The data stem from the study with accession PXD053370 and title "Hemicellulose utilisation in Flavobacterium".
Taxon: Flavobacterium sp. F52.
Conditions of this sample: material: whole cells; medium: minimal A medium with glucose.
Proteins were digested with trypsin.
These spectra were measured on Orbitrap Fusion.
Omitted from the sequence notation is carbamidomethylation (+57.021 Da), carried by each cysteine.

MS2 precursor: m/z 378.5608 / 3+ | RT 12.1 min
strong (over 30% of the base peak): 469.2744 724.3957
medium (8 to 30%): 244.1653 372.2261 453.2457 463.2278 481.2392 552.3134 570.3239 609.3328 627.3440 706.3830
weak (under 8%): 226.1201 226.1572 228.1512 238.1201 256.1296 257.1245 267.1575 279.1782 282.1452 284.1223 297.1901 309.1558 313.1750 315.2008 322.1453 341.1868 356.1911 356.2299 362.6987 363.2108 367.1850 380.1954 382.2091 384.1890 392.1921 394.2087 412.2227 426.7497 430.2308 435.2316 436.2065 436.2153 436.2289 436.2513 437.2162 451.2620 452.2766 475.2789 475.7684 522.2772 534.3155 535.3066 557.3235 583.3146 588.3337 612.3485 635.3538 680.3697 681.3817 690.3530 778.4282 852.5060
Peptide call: IAPKPGTPGAPK (prob. 99%)
PTMs: none
Formula: C52H88N14O14
Share of listed intensity explained: 65%
Cleavages seen: 9 of 11
Annotation:
y8	724.3957
y5	469.2744
internal-PGTPGA	481.2392
y2	244.1653
y7	627.3440
y8-18	706.3830
y6-18	552.3134
y4	372.2261
y7-18	609.3328
y6	570.3239
internal-PGT	256.1296
y9	852.5060
y9^2	426.7497
y8^2	362.6987
y3	315.2008
y3-18	297.1901
internal-PGA	226.1201
internal-PGT-18	238.1201
y10^2	475.2789